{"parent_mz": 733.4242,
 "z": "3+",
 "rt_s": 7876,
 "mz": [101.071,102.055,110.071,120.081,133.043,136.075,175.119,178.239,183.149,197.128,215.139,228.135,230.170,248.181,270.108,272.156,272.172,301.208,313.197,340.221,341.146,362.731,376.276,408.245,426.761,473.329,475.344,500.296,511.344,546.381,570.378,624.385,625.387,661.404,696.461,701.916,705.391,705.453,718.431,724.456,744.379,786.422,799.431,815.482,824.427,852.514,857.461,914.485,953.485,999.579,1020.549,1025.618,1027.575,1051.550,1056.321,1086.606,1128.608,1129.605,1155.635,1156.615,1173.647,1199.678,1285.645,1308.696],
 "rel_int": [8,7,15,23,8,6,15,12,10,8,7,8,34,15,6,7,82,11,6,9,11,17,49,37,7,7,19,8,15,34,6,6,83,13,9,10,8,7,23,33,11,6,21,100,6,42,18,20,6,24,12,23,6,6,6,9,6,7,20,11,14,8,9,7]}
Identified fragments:
y1: 376.276
y2: 475.344
y3: 546.381
y4: 661.404
y5: 718.431
y6: 815.482
y6++: 408.245
y8: 1025.618
y10: 1199.678
b1: 301.208
b3: 511.344
b4: 625.387
b5: 724.456
b6: 852.514
b7: 999.579
b8: 1086.606
b9: 1173.647
b9-H2O: 1155.635
b9-NH3: 1156.615
a5: 696.461
LN internal: 228.135
PGD internal: 270.108
PGDA internal: 341.146
immonium Q: 101.071
immonium F: 120.081
cleaved tag: 230.170
Shortlist:
1. (+229.16)-APLNVQFSSPLPGDAVK(+229.16): very high, 99%
Mods: a TMT 6/10/11-plex tag on the N-terminus and a TMT 6/10/11-plex tag on K17 | Calculated mass: 2197.2512 Da | Mass error: -0.2 ppm | Matched intensity: 61% | Backbone bonds with an ion: 14 of 16 | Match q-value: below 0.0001 | Species: Felis catus | Precursor neutral mass: 2197.251 Da | Residues the ladder does not order: P2-L3, P10-L11

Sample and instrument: The material is from Felis catus. Sample details: material: kidney medulla. Peptides were generated by digestion with trypsin. MS/MS acquired on Orbitrap Fusion Lumos.